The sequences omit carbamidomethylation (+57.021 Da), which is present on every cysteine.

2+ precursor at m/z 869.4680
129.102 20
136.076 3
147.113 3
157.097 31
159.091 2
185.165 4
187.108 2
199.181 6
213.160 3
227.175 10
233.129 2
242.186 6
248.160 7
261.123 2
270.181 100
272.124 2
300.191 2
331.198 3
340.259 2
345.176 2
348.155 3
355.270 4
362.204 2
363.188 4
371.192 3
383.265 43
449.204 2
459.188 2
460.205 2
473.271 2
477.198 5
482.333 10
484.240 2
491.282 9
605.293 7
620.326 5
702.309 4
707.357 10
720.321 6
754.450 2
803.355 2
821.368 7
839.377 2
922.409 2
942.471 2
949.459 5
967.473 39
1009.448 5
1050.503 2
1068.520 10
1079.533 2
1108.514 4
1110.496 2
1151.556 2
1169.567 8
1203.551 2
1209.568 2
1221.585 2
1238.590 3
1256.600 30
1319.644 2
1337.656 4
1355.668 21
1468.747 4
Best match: (carb)-LLIVSTTPYSEKDTK
Estimated probability: 99%
Calculated monoisotopic mass: 1736.9196 Da; Intensity explained: 89%; Protein match: RuvB-like 2 (RUVBL2, Q9Y230); Position in protein: 354-368; Order not shown by the fragments: P8-Y9
Fragment annotation:
129.102 20 a1
136.076 3 imm(Y)
147.113 3 y1
157.097 31 b1
159.091 2 ?
185.165 4 internal IV-CO
187.108 2 internal VS
199.181 6 internal LI-CO
213.160 3 internal IV
227.175 10 internal LI
233.129 2 internal PY-CO
242.186 6 a2
248.160 7 y2
261.123 2 internal PY
270.181 100 b2
272.124 2 ?
300.191 2 internal IVS
331.198 3 ?
340.259 2 ?
345.176 2 y3-H2O
348.155 3 internal PYS
355.270 4 a3
362.204 2 ?
363.188 4 y3
371.192 3 ?
383.265 43 b3
449.204 2 internal TPYS
459.188 2 ?
460.205 2 internal SEKD
473.271 2 y4-H2O
477.198 5 internal PYSE
482.333 10 b4
484.240 2 y8^2
491.282 9 y4
605.293 7 internal PYSEK
620.326 5 y5
702.309 4 ?
707.357 10 y6
720.321 6 internal PYSEKD
754.450 2 ?
803.355 2 ?
821.368 7 ?
839.377 2 ?
922.409 2 ?
942.471 2 ?
949.459 5 y8-H2O
967.473 39 y8
1009.448 5 ?
1050.503 2 y9-H2O
1068.520 10 y9
1079.533 2 ?
1108.514 4 ?
1110.496 2 ?
1151.556 2 y10-H2O
1169.567 8 y10
1203.551 2 ?
1209.568 2 ?
1221.585 2 ?
1238.590 3 y11-H2O
1256.600 30 y11
1319.644 2 ?
1337.656 4 y12-H2O
1355.668 21 y12
1468.747 4 y13

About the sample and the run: organism=Homo sapiens. The sample: clinical group: histologically normal; time: adult; material: natural killer cells; extract: basic reversed-phase peptide fractionation; method: basic reversed-phase fractionation, LTQ Orbitrap Elite; fraction: 21. Proteins were cut into peptides with trypsin. Fragmentation: HCD.